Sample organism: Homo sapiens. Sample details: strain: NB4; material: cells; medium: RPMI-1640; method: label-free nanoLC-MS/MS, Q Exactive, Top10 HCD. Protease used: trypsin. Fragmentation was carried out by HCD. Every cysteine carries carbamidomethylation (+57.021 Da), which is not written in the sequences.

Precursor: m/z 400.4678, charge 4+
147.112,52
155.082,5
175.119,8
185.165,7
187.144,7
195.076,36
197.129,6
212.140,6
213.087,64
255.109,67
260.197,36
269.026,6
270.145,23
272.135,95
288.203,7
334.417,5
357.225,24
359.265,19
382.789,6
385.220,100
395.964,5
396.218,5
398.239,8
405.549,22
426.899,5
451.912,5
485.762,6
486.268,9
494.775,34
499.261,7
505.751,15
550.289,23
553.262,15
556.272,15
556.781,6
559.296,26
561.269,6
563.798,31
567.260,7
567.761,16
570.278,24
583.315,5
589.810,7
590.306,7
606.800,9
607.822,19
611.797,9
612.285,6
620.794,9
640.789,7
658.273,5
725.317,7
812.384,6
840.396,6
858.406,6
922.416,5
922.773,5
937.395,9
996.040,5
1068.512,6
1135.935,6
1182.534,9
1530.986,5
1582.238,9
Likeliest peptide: DRIPEERNETVLK [very strong]
Elemental formula: C67H115N21O24
Calculated mass: 1597.8424 Da
Precursor mass error: -0.2 ppm
Share of listed intensity explained: 58%
Cleavages seen: 9 of 12
Source protein: Exocyst complex component 6 (EXOC6, Q8TAG9)
Species: Homo sapiens
Precursor neutral mass: 1597.842 Da
Identified fragments: y1 at 147.112; b2-NH3 at 255.109; y2 at 260.197; b2 at 272.135; a3 at 357.225; y3 at 359.265; b3 at 385.220; parent-H2O++++ at 395.964; parent-H2O++++ isotope at 396.218; y10+++ at 405.549; y8-NH3++ at 486.268; y8++ at 494.775; b8++ at 505.751; y9-H2O++ at 550.289; y9++ at 559.296; b9-H2O++ at 561.269; b9++ at 570.278; y10++ at 607.822; b10-H2O++ at 611.797; b10-NH3++ at 612.285; b10++ at 620.794